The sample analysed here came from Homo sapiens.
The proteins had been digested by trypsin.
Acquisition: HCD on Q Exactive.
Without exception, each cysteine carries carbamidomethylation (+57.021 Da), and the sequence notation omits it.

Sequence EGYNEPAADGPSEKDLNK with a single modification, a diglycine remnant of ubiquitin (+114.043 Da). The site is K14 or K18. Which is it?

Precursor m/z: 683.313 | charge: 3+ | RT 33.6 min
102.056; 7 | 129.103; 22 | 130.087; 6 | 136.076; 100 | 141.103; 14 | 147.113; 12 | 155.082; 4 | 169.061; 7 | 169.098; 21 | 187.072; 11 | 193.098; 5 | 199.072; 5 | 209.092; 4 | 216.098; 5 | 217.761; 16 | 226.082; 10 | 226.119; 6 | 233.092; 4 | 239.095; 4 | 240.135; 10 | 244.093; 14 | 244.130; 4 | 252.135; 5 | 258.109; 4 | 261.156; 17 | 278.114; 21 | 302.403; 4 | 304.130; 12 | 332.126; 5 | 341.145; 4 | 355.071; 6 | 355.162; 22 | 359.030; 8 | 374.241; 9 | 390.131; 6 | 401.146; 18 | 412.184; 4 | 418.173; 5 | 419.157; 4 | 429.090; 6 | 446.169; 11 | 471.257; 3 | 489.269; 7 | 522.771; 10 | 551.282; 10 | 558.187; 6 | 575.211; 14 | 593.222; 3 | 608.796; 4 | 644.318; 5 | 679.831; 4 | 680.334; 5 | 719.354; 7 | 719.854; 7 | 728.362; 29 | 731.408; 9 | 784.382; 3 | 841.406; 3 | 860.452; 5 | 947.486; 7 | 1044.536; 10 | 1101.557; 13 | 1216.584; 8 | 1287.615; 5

The modified residue is K14: EGYNEPAADGPSEK(+114.04)DLNK. The ion evidence from y1 at 147.113, y3 at 374.241 and y4 at 489.269 matches a modified K14 and not a modification on K18.

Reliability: very strong, 99%
Peak annotations:
mz,ion
102.056,a1
129.103,y1-H2O
130.087,y1-NH3
136.076,immonium Y
141.103,int. PA-CO
147.113,y1
155.082,int. GP
169.061,b2-H2O
169.098,int. PA
187.072,b2
216.098,int. NE-CO
226.082,int. NE-H2O
240.135,int. PAA
244.093,int. NE
244.130,y2-NH3
258.109,int. AAD
261.156,y2
278.114,int. YN
332.126,b3-H2O
341.145,int. NEP
355.162,int. PAAD
374.241,y3
412.184,int. NEPA
446.169,b4-H2O
471.257,y4-H2O
489.269,y4
522.771,y8++
551.282,y9++
575.211,b5-H2O
593.222,b5
608.796,y10++
644.318,y11++
679.831,y12++
680.334,y12++ iso1
719.354,y13-H2O++
719.854,y13-H2O++ iso1
728.362,y13++
731.408,y5
784.382,int. PSEK(+114.04)DL
860.452,y6
947.486,y7
1044.536,y8
1101.557,y9
1216.584,y10
1287.615,y11